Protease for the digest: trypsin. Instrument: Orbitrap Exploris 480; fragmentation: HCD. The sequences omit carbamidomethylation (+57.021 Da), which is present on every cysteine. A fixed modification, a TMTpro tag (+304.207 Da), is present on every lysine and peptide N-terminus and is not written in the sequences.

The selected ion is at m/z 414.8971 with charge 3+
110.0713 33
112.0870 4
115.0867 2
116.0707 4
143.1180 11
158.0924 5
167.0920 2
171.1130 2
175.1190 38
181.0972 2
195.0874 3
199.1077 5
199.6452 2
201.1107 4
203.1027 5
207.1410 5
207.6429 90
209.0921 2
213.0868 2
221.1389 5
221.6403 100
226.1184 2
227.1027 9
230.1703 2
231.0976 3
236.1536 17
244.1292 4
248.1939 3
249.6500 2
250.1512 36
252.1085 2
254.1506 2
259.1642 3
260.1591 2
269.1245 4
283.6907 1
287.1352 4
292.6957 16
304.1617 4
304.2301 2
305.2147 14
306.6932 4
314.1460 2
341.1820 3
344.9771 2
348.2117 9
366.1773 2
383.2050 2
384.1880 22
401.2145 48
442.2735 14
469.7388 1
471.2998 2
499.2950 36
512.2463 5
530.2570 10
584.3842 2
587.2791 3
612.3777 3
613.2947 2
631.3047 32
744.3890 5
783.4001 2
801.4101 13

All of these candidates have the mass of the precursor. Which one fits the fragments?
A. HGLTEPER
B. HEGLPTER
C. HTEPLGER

Answer: A

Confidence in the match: 99%
Fragment ions:
mz,ion
175.1190,y1
304.1617,y2
401.2145,y3
201.1107,y3 2+
530.2570,y4
631.3047,y5
744.3890,y6
801.4101,y7
442.2735,b1
221.6403,b1 2+
499.2950,b2
250.1512,b2 2+
612.3777,b3
306.6932,b3 2+
158.0924,y1-NH3
287.1352,y2-NH3
383.2050,y3-H2O
384.1880,y3-NH3
512.2463,y4-H2O
613.2947,y5-H2O
783.4001,y7-H2O
348.2117,b4-H2O 2+
471.2998,a2
584.3842,a3
143.1180,internal GL-CO
171.1130,internal GL
199.1077,internal EP-CO
203.1027,internal TE-CO
209.0921,internal EP-H2O
213.0868,internal TE-H2O
227.1027,internal EP
231.0976,internal TE
110.0713,immonium H
112.0870,immonium R-NH3
305.2147,cleaved tag